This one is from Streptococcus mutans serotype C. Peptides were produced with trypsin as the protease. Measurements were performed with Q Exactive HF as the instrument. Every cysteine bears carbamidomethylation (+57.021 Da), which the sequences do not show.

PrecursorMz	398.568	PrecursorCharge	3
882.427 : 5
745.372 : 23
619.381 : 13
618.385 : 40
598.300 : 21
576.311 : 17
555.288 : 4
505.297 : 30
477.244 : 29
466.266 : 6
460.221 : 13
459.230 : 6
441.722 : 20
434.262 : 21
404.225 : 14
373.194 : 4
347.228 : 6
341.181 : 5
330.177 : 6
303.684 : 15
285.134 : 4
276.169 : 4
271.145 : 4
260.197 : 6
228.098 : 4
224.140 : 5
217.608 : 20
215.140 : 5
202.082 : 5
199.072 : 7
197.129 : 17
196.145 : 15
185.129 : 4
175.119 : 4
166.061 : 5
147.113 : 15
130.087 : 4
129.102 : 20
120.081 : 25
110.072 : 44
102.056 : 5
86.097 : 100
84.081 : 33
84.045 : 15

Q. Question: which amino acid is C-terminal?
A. Lysine, i.e. K.

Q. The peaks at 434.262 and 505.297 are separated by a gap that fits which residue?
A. A difference of 71.035 is observed; it matches alanine (A), residue mass 71.037.

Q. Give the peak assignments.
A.
- 147.113: y1 +K
- 260.197: y2 +L
- 347.228: y3 +S
- 434.262: y4 +S
- 505.297: y5 +A
- 618.385: y6 +L
- 330.177: b3 +KSN
- 477.244: b4 +F
- 576.311: b5 +V
- 129.102: y1-H2O
- 130.087: y1-NH3
- 459.230: b4-H2O
- 460.221: b4-NH3
- 185.129: int(LA)
- 202.082: int(SN)
- 84.081: imm K-NH3
- 86.097: imm L/I
- 120.081: imm F

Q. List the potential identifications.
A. {"KSNFVLASSLK": "99%"}

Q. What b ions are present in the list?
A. b3, b4 and b5.